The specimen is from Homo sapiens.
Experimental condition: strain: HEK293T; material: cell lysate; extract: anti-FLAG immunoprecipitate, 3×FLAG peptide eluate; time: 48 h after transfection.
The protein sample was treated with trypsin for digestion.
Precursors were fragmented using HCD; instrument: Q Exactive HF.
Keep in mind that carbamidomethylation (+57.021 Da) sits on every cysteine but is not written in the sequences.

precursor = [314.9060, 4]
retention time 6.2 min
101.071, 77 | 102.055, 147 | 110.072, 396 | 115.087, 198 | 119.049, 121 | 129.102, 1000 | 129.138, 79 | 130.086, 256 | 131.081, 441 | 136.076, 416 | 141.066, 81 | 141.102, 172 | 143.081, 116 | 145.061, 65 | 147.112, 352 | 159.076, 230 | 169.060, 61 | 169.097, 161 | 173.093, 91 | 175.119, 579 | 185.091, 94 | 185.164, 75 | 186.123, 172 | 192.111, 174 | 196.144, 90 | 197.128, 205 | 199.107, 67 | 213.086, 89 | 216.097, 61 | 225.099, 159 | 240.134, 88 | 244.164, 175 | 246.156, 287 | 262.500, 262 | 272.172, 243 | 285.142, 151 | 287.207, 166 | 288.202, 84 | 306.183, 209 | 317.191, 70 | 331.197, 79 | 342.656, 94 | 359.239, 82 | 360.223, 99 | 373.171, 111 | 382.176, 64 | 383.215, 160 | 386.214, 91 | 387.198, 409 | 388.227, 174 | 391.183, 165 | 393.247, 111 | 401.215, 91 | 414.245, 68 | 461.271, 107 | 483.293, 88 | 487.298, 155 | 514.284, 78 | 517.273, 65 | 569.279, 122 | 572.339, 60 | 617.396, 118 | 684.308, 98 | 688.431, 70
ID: KDLDAECLHR
Estimated probability: 40%
Runners-up: nothing close
Fragment ions:
| m/z | ion |
|---|---|
| 175.119 | y1 |
| 110.072 | immonium H |
| 102.055 | immonium E |